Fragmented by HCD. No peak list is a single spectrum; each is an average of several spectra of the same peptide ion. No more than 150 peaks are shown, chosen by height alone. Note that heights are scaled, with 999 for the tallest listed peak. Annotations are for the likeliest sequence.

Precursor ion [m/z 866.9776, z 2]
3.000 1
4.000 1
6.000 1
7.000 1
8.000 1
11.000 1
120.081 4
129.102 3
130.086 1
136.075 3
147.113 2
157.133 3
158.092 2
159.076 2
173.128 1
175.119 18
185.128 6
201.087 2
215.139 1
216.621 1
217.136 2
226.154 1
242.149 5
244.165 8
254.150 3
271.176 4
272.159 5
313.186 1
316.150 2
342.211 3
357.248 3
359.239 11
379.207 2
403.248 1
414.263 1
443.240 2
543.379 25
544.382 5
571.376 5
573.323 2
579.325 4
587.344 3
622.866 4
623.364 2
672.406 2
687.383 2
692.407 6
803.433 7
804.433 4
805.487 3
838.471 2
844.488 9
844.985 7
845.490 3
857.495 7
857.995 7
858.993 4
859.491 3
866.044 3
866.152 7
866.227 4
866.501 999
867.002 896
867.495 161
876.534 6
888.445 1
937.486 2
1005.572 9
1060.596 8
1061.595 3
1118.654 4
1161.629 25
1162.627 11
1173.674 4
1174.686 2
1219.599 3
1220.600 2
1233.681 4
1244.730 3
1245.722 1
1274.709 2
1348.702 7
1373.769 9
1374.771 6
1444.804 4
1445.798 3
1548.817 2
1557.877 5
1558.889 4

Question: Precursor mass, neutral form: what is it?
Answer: Evaluating 2 × (m/z − 1.00728) gives 1731.941 Da.

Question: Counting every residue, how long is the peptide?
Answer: Residue count: 16.

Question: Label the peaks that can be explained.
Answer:
ion	m/z
y1	175.119
y3	379.207
y5	579.325
y6	692.407
y7	805.487
y8	876.534
y9	1005.572
y10	1118.654
y11	1233.681
y12	1348.702
y14	1548.817
b2	185.128
b3	272.159
y1-NH3	158.092
b3-H2O	254.150
a2	157.133
a3	244.165
int(SLD)	316.150
immonium F	120.081

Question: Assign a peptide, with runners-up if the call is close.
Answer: IASLDDLEAIISLGFR (firm, 99%)